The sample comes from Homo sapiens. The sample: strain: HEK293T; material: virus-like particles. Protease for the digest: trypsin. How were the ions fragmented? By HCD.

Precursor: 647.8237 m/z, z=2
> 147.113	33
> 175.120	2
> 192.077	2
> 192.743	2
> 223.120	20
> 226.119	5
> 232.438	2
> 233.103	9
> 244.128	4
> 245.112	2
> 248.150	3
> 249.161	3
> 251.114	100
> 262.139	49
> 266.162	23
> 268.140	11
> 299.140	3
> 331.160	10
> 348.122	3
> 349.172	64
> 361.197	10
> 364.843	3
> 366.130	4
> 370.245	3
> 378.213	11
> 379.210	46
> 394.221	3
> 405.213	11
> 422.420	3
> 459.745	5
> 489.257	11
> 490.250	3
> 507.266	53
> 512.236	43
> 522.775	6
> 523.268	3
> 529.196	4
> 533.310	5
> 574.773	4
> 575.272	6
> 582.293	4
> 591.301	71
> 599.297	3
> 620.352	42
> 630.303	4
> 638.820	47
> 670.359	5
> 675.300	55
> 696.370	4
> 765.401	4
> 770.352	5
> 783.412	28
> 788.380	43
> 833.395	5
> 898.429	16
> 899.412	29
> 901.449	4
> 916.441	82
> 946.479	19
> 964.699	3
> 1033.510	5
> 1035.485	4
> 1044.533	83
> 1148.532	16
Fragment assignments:
  147.11 y1+
  223.12 a2+
  233.10 b2-H2O+
  244.13 y2-H2O+
  245.11 y2-NH3+
  251.11 b2+
  262.14 y2+
  266.16 internal-HK
  331.16 y3-H2O+
  348.12 internal-YSD-H2O
  349.17 y3+
  361.20 b3-H2O+
  366.13 internal-YSD
  370.25 internal-KQI
  379.21 b3+
  394.22 internal-HKQ
  405.21 internal-QIY
  489.26 b4-H2O+
  507.27 b4+
  512.24 y4+
  522.78 y8++
  529.20 internal-YYSD
  533.31 internal-KQIY
  574.77 b9++
  582.29 y9-H2O++
  591.30 y9++
  620.35 b5+
  638.82 p-H2O++
  675.30 y5+
  765.40 b6-H2O+
  783.41 b6+
  788.38 y6+
  898.43 y7-H2O+
  899.41 y7-NH3+
  916.44 y7+
  946.48 b7+
  1033.51 b8+
  1044.53 y8+
  1148.53 b9+
Candidates: {"(ac)-AHKQIYYSDK": "confident, 99%"}
Molecular formula: C59H87N15O18; Share of listed intensity explained: 91%; Bonds covered: 9 of 9; Protein: Cyclin-dependent kinases regulatory subunit 2 (CKS2, P33552); Location: 2-11